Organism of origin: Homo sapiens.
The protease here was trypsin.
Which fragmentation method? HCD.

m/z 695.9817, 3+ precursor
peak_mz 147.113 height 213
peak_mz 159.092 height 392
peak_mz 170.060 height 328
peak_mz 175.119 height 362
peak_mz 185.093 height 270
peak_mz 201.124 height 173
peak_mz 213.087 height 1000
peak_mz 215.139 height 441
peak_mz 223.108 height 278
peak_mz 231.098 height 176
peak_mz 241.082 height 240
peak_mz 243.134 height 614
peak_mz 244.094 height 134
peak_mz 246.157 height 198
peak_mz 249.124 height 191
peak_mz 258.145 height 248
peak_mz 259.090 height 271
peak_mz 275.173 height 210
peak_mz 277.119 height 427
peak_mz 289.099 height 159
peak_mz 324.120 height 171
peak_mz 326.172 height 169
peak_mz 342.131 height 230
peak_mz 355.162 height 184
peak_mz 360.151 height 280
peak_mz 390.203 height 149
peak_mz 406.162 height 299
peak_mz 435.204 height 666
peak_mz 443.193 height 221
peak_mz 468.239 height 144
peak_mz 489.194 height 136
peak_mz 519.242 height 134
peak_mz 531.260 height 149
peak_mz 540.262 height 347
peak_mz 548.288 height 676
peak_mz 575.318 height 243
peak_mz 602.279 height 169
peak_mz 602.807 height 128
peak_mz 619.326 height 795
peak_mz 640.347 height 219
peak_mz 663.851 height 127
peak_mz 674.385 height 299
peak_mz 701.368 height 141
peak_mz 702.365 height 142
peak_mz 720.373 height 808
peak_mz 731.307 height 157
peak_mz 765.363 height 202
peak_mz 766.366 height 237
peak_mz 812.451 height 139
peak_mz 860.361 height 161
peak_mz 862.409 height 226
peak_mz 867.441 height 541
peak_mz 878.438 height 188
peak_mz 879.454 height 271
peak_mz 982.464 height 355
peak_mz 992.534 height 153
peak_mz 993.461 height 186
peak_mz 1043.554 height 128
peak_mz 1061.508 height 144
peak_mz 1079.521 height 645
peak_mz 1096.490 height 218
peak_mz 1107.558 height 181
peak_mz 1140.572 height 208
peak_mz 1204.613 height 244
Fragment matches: y_1 = 147.113, int PD-CO = 185.093, int PD = 213.087, a_2 = 215.139, int ET = 231.098, int EE-H2O = 241.082, b_2 = 243.134, int FT = 249.124, y_2-NH3 = 258.145, int EE = 259.090, y_2 = 275.173, int EF = 277.119, int C(+57.02)Q = 289.099, int EPD-H2O = 324.120, int EPD = 342.131, b_3 = 390.203, int EFE = 406.162, y_3 = 435.204, b_4 = 519.242, y_4-NH3 = 531.260, y_9^2 = 540.262, y_4 = 548.288, y_5 = 619.326, y_6-H2O = 702.365, y_6 = 720.373, b_7-H2O = 860.361, y_7 = 867.441, y_8 = 982.464, y_9-H2O = 1061.508, y_9 = 1079.521
Potential peptides:
1. LEFEETEEPDFTALC(+57.02)QK (99%)
Precursor error: -0.8 ppm | Explained intensity: 61% | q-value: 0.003 | Source protein: Retinoblastoma-associated protein (RB1, P06400) | Species: Homo sapiens | Precursor neutral mass: 2084.923 Da | Residues whose order the peaks leave open: L1-E2, E5-E8